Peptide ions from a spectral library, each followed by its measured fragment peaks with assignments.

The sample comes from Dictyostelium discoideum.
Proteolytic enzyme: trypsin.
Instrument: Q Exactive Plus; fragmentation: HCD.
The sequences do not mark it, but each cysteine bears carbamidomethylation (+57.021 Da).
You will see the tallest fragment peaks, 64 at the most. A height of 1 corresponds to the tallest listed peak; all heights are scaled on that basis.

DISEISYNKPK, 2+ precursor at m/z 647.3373
125.690 (0.030),
129.103 (0.300) <y(1)-H2O>,
129.110 (0.042),
136.075 (0.168) <Imm-Y>,
147.113 (0.033) <y(1)>,
156.102 (0.038),
173.092 (0.057),
175.119 (0.073),
178.053 (0.057),
189.087 (0.078) <int(SE-CO)>,
201.123 (1.000) <a(2)>,
210.026 (0.058),
217.082 (0.079) <int(SE)>,
226.118 (0.078),
226.154 (0.032) <y(2)-H2O>,
227.781 (0.038),
229.118 (0.179) <b(2)>,
243.144 (0.060) <int(NK)>,
244.165 (0.126) <y(2)>,
251.104 (0.039) <int(SY)>,
298.140 (0.073) <b(3)-H2O>,
311.139 (0.042),
427.184 (0.066) <b(4)-H2O>,
445.192 (0.039) <b(4)>,
533.278 (0.047) <y(9)^2>,
560.769 (0.060),
580.189 (0.049),
649.371 (0.040) <y(5)>,
666.317 (0.041),
667.794 (0.035),
736.403 (0.304) <y(6)>,
781.354 (0.037),
849.475 (0.065) <y(7)>,
978.531 (0.055) <y(8)>,
1065.561 (0.065) <y(9)>
Estimated probability: 0.99

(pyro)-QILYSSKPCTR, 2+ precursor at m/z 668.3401
129.102 (0.425),
136.076 (1.000) <Imm-Y>,
136.086 (0.028),
147.112 (0.048),
157.097 (0.049),
157.132 (0.062),
158.092 (0.053) <y(1)-NH3>,
159.113 (0.330),
160.043 (0.084),
167.081 (0.057),
175.119 (0.216) <y(1)>,
178.053 (0.888),
187.108 (0.171),
197.128 (0.077) <a(2)>,
210.025 (0.322),
216.135 (0.084) <int(SK)>,
223.107 (0.057) <int(YS-CO)>,
228.135 (0.094),
233.091 (0.058) <int(YS-H2O)>,
246.080 (0.037),
249.160 (0.095),
251.102 (0.055) <int(YS)>,
258.091 (0.126) <int(PC)>,
258.144 (0.086),
262.056 (0.103),
294.659 (0.051),
303.170 (0.053),
338.207 (0.190) <b(3)>,
359.138 (0.042) <int(PCT)>,
418.206 (0.086) <y(7)^2>,
444.188 (0.047),
455.080 (0.076),
457.115 (0.046),
473.090 (0.222),
473.217 (0.041) <int(SKPC)>,
473.277 (0.042) <a(4)>,
499.740 (0.125) <y(8)^2>,
501.270 (0.067) <b(4)>,
516.226 (0.114) <y(4)-NH3>,
533.250 (0.767) <y(4)>,
556.283 (0.058) <y(9)^2>,
584.577 (0.070),
584.912 (0.054),
585.254 (0.025),
588.309 (0.330) <b(5)>,
589.915 (0.046),
595.571 (0.050),
595.904 (0.026),
612.279 (0.077),
650.137 (0.075),
651.123 (0.052),
659.337 (0.069) <precursor-H2O^2>,
661.347 (0.148) <y(5)>,
716.368 (0.191),
737.875 (0.042),
748.378 (0.296) <y(6)>,
800.394 (0.045),
817.398 (0.055) <y(7)-H2O>,
818.388 (0.057) <y(7)-NH3>,
835.409 (0.566) <y(7)>,
876.398 (0.225),
998.473 (0.200) <y(8)>,
1039.466 (0.092),
1126.499 (0.051)
Estimated probability: 0.99